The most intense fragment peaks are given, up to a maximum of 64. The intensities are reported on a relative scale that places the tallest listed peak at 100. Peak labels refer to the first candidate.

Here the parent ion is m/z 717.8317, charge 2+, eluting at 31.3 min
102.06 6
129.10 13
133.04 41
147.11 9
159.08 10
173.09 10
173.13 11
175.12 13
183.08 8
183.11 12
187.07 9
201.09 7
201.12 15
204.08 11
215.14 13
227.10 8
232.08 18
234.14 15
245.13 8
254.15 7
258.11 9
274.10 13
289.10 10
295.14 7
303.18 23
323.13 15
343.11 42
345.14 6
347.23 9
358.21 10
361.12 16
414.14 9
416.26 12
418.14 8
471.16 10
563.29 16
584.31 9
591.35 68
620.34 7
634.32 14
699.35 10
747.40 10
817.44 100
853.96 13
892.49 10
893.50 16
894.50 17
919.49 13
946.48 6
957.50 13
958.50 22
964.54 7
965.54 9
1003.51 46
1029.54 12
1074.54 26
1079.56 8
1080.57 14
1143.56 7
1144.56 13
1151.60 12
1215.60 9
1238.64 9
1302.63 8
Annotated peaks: 102.06 a(1), 129.10 y(1)-H2O, 133.04 C(cam) immonium, 147.11 y(1), 159.08 GE-CO internal, 173.09 a(2), 173.13 LS-CO internal, 183.08 b(2)-H2O, 183.11 LS-H2O internal, 187.07 GE internal, 201.09 b(2), 201.12 LS internal, 204.08 AC(cam)-CO internal, 227.10 EP internal, 232.08 AC(cam) internal, 234.14 y(2), 245.13 PF internal, 258.11 AGE internal, 289.10 C(cam)AG internal, 343.11 b(3)-H2O, 347.23 y(3), 358.21 PFL internal, 361.12 b(3), 414.14 b(4)-H2O, 418.14 C(cam)AGE internal, 471.16 b(5)-H2O, 584.31 PEPFL internal, 591.35 y(5), 817.44 y(7), 946.48 y(8), 1003.51 y(9), 1074.54 y(10)
Best match: EAC(cam)AGEPEPFLSK (99%)
Elemental formula: C62H95N15O22S; Error: -0.6 ppm; Share of listed intensity explained: 61%; Bonds covered: 9 of 12; From protein: A-kinase anchor protein SPHKAP (SPHKAP, Q2M3C7); Taxon: Homo sapiens

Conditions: The sample was taken from Homo sapiens. The enzyme used for digestion was trypsin. MS2 spectra: HCD, acquired on Q Exactive.